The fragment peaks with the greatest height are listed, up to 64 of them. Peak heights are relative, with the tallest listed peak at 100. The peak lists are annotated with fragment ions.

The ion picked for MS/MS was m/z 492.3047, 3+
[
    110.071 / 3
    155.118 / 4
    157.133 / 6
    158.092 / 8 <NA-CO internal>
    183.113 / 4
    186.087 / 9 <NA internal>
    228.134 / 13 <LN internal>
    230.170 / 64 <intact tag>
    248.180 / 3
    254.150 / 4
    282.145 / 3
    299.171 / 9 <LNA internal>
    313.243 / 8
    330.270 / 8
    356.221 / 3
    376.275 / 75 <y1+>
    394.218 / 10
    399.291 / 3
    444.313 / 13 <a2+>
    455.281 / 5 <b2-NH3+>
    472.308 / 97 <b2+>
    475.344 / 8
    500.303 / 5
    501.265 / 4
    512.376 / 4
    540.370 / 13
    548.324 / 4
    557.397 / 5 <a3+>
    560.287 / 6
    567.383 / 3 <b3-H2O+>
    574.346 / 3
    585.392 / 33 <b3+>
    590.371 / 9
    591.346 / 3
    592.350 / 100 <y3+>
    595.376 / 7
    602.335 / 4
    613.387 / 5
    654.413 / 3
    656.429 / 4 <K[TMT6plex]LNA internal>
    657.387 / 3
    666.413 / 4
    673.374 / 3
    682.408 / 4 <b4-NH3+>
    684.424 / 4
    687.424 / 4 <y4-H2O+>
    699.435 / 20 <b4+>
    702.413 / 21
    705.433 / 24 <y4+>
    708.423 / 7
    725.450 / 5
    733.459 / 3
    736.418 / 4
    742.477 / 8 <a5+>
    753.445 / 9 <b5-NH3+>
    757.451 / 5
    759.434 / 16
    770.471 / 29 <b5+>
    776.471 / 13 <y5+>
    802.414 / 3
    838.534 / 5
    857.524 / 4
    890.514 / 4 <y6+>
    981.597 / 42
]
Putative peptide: NK[TMT6plex]LNALTDK[TMT6plex] - 0.99
Molecular formula: C59[13C]8H117N15[15N]2O19 | Calculated mass: 1473.8921 Da | Bonds covered: 6 of 8 | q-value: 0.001 | Organism: Staphylococcus aureus | Neutral mass: 1473.892 Da

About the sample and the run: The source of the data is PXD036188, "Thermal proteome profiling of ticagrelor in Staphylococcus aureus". Derived from Staphylococcus aureus. Experimental condition: tmt mix: ticagrelor doses and temperatures (2D thermal proteome profiling). Digestion was done with trypsin. Acquisition was done on Q Exactive.